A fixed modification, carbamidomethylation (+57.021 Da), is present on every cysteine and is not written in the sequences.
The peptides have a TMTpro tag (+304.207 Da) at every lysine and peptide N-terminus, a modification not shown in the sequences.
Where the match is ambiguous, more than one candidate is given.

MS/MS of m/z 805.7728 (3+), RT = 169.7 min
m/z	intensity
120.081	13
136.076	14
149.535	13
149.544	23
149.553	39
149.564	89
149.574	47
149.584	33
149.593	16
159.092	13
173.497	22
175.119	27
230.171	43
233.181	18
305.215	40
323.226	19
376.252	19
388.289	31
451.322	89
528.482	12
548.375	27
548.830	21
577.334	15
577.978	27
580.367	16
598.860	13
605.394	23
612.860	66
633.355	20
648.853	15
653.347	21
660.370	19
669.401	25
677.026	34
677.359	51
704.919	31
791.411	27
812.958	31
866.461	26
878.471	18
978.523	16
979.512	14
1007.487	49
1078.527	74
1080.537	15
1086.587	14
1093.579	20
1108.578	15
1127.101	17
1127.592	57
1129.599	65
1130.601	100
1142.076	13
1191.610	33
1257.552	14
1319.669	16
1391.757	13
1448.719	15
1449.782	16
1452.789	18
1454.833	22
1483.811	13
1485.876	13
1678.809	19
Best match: KTQ[+0.9840]EQLASEMAELTAR (0.95)
Molecular formula: C90[13C]14H177N23[15N]4O35S; Monoisotopic mass: 2414.2972 Da; Precursor mass error: -0.3 ppm; Cleavages seen: 10 of 15; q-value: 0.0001; Species: Mus musculus; Precursor neutral mass: 2414.297 Da; Residues the ladder does not order: T2-Q3, S8-E9, A11-E12, L13-A15
Ions assigned: 175.119 [y1] | 660.370 [y6] | 791.411 [y7] | 1007.487 [y9] | 1078.527 [y10] | 1191.610 [y11] | 1319.669 [y12] | 1448.719 [y13] | 1678.809 [y15] | 548.830 [b4^2+] | 612.860 [b5^2+] | 669.401 [b6^2+] | 704.919 [b7^2+] | 812.958 [b9^2+] | 878.471 [b10^2+] | 978.523 [b12^2+] | 305.215 [intact tag]

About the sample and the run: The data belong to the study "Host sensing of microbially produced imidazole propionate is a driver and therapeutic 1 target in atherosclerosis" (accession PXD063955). Source species: Mus musculus. The protease here was trypsin. MS/MS on Orbitrap Fusion, fragmentation by HCD.